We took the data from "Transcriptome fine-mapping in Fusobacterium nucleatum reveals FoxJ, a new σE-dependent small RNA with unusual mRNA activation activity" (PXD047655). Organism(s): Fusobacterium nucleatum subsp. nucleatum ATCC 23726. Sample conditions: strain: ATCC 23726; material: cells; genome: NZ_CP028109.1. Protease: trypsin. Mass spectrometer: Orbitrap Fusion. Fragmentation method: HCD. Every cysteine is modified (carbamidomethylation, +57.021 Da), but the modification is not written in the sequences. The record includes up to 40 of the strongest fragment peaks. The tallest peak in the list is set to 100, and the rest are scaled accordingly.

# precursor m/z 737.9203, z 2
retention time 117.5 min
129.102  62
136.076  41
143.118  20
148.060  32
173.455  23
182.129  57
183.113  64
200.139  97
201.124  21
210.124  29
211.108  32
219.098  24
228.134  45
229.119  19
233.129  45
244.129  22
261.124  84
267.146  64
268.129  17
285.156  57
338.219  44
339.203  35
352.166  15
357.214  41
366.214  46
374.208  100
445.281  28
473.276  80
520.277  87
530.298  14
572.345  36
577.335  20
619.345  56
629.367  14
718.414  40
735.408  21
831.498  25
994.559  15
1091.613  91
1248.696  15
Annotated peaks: y2 +N[Ammonia-loss]K at 244.129 | y3 +L at 357.214 | y4 +Y at 520.277 | y5 +V at 619.345 | y6 +V at 718.414 | y7 +I at 831.498 | y8 +Y at 994.559 | y9 +P at 1091.613 | b2 +QV at 228.134 | b3 +G at 285.156 | y1-H2O at 129.102 | y3-H2O at 339.203 | b2-H2O at 210.124 | b2-NH3 at 211.108 | b3-H2O at 267.146 | b3-NH3 at 268.129 | b4-H2O at 366.214 | a2 at 200.139 | internal-PY-CO at 233.129 | internal-PY at 261.124 | internal-PYI at 374.208 | internal-VPYI at 473.276 | internal-PYIVV at 572.345 | internal-PYIVVY at 735.408 | imm(Y) at 136.076
Best candidate: QVGVPYIVVYLN[Ammonia-loss]K (0.75)
Measured neutral mass: 1473.826 Da